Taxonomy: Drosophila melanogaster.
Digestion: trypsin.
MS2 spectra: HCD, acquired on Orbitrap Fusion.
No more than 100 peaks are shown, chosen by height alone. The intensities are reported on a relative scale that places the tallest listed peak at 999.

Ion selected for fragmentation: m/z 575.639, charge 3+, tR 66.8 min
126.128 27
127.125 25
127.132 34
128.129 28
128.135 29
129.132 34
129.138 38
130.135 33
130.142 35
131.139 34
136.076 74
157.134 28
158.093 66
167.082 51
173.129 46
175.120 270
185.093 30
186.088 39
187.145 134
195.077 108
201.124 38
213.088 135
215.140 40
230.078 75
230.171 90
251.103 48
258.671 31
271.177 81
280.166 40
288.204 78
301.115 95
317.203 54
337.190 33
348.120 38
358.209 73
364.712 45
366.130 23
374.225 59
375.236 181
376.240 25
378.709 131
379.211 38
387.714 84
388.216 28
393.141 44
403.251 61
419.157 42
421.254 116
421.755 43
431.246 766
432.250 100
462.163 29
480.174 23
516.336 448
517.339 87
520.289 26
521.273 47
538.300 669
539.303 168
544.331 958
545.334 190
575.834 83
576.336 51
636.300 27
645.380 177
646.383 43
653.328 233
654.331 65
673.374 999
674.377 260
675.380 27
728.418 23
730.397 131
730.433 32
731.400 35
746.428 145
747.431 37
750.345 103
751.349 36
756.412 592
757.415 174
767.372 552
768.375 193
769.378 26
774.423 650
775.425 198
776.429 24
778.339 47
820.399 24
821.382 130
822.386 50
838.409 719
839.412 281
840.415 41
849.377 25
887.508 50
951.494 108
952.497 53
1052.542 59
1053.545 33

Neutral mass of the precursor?
In daltons, 1723.895, from (m/z − 1.00728) × 3.

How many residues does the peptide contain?
14 amino acid residues.

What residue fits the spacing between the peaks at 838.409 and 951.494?
The observed gap, 113.085, agrees with the residue mass of leucine or isoleucine (L/I), 113.084.

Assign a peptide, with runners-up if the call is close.
[+229.1629]-SGGIETLANDYSLR
Probability correct: 0.99

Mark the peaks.
673.374: b5+
544.331: b4+
431.246: b3+
838.409: y7+
538.300: y4+
774.423: b6+
756.412: b6-H2O+
767.372: y6+
516.336: a4+
839.412: y7+ 13C
175.120: y1+
674.377: b5+ 13C
653.328: y5+
775.425: b6+ 13C
768.375: y6+ 13C
545.334: b4+ 13C
375.236: y3+
645.380: a5+
757.415: b6-H2O+ 13C
539.303: y4+ 13C
746.428: a6+
187.145: int(TL-CO)
821.382: y7-NH3+
951.494: y8+
750.345: y6-NH3+
432.250: b3+ 13C
301.115: int(AND)
230.171: intact tag
517.339: a4+ 13C
271.177: y2-NH3+
288.204: y2+
230.078: int(ND)
136.076: imm(Y)
358.209: y3-NH3+
158.093: y1-NH3+
654.331: y5+ 13C
403.251: a3+
1052.542: y9+
374.225: b2+
317.203: b1+
952.497: y8+ 13C
887.508: b7+
822.386: y7-NH3+ 13C
251.103: int(YS)
521.273: y4-NH3+
173.129: int(SL-CO)
393.141: int(NDY)
646.383: a5+ 13C
840.415: y7+ 13C2
215.140: int(TL)
186.088: int(AN)
129.138: tag reporter
348.120: int(DYS-H2O)
201.124: int(SL)
747.431: a6+ 13C
751.349: y6-NH3+ 13C
130.142: tag reporter
127.132: tag reporter
131.139: tag reporter
129.132: tag reporter
1053.545: y9+ 13C
130.135: tag reporter
128.135: tag reporter
128.129: tag reporter
675.380: b5+ 13C2
126.128: tag reporter
636.300: y5-NH3+
520.289: y4-H2O+
769.378: y6+ 13C2
127.125: tag reporter
376.240: y3+ 13C
776.429: b6+ 13C2
820.399: y7-H2O+
366.130: int(DYS)
480.174: int(NDYS)

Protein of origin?
Hsc70Cb, isoform G (Hsp110, M9MSL3), residues 20 to 33.

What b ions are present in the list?
b1, b2, b3, b4, b5, b6 and b7.

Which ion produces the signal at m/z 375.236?
The annotation at m/z 375.236 is y3+, which stands for the last 3 residues (SLR), charge 1+.